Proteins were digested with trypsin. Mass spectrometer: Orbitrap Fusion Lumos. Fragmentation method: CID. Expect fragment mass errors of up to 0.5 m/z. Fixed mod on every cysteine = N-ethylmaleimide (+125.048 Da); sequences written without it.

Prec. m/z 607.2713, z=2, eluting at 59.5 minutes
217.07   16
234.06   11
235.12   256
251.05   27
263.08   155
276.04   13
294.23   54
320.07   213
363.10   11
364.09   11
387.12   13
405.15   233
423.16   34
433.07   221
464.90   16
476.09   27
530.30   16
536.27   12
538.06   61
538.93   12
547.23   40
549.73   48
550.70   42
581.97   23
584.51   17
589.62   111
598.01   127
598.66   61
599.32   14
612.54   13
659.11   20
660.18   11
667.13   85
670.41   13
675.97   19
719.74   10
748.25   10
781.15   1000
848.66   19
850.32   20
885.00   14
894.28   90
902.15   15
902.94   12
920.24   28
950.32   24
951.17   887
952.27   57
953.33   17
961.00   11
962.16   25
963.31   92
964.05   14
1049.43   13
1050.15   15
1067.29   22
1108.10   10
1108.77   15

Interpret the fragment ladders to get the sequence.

A precursor at m/z 607.2713 with charge 2+ means a neutral mass of 1212.528 Da.

From a start of water plus a proton (19.018), the y ions read from the C-terminal end:
y2 294.23: +275.21 = a gap (could be F + K/Q, or K/Q + M(+15.99), in either order)
y3 423.16: +128.93 = E
y4 538.06: +114.90 = D
y5 667.13: +129.07 = E
y6 781.15: +114.02 = N
y7 894.28: +113.13 = L/I
y8 951.17: +56.89 = G
From the last y ion up to MH+: 262.37 = a gap (could be D + F, or D + M(+15.99), or M + M, or V + Y, in either order)

Start at 1.007 (a proton) and follow the b series from the N-terminus:
b2 263.08: +262.07 = a gap (could be D + F, or D + M(+15.99), or M + M, or V + Y, in either order)
b3 320.07: +56.99 = G
b4 433.07: +113.00 = L/I
b5 547.23: +114.16 = N
b 920.24: +373.01 = an unresolved gap
b 1067.29: +147.05 = F
What remains between the final b ion and the whole peptide (MH+, less water)? 128.23 = K/Q

Reading, N- to C-terminus: <gap 262.07>GLNEDEF(K/Q) (unresolved stretches are given as masses). Each L may be isoleucine.

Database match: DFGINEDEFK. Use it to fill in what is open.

262.07 = DF (calculated 262.095)
Its calculated mass is 1212.530 Da, and the precursor gives 1212.528.

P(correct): 99%
Identified fragments: a2 235.12; b2 263.08; y2 294.23; b3 320.07; a4 or y3-H2O 405.15; y3 423.16; b4 433.07; y8++ 476.09; y4 538.06; y4 iso1 538.93; b5 547.23; y9++ 549.73; prec-H2O++ 598.01; b6-NH3 659.11; b6-NH3 iso1 660.18; y5 667.13; y6 781.15; y7 894.28; b8 920.24; y8 951.17; y8 iso1 952.27; b9 1067.29